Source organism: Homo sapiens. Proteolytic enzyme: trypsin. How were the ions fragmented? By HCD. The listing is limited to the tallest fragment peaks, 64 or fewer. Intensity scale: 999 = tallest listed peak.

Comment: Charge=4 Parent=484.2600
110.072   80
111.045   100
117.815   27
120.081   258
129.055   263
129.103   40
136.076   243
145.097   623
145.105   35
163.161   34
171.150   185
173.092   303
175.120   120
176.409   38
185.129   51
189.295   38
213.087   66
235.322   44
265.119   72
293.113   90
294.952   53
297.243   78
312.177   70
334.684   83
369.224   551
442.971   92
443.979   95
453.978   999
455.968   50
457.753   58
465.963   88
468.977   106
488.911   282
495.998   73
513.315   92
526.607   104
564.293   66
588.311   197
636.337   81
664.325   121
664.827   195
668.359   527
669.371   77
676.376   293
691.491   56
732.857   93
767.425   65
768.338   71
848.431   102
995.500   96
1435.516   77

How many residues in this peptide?
Its length is 19 residues.

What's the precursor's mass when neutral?
It is 1933.011 Da, since (m/z − 1.00728) × 4 gives that value.

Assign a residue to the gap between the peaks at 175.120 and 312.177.
For a gap of 137.057, the match is histidine (H), with residue mass 137.059.

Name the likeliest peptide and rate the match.
1. TAAILHGGSPDFVGNGKHR [90%]

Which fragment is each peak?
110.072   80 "H immonium"
111.045   100 "unassigned"
117.815   27 "unassigned"
120.081   258 "F immonium"
129.055   263 "unassigned"
129.103   40 "unassigned"
136.076   243 "unassigned"
145.097   623 "a2"
145.105   35 "unassigned"
163.161   34 "unassigned"
171.150   185 "unassigned"
173.092   303 "b2"
175.120   120 "y1"
176.409   38 "unassigned"
185.129   51 "unassigned"
189.295   38 "unassigned"
213.087   66 "unassigned"
235.322   44 "unassigned"
265.119   72 "unassigned"
293.113   90 "unassigned"
294.952   53 "unassigned"
297.243   78 "unassigned"
312.177   70 "y2"
334.684   83 "y6++"
369.224   551 "unassigned"
442.971   92 "unassigned"
443.979   95 "unassigned"
453.978   999 "unassigned"
455.968   50 "unassigned"
457.753   58 "y8++"
465.963   88 "unassigned"
468.977   106 "unassigned"
488.911   282 "y14+++"
495.998   73 "unassigned"
513.315   92 "unassigned"
526.607   104 "y15+++"
564.293   66 "y16+++"
588.311   197 "unassigned"
636.337   81 "unassigned"
664.325   121 "y13++"
664.827   195 "y13++ M+1"
668.359   527 "y6"
669.371   77 "unassigned"
676.376   293 "unassigned"
691.491   56 "unassigned"
732.857   93 "y14++"
767.425   65 "y7"
768.338   71 "unassigned"
848.431   102 "unassigned"
995.500   96 "unassigned"
1435.516   77 "unassigned"

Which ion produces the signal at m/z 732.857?
The signal at m/z 732.857 is annotated y14++: the last 14 residues (HGGSPDFVGNGKHR), charge 2+.

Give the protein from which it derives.
eIF-2-alpha kinase GCN2 (EIF2AK4, Q9P2K8), residues 222 to 240.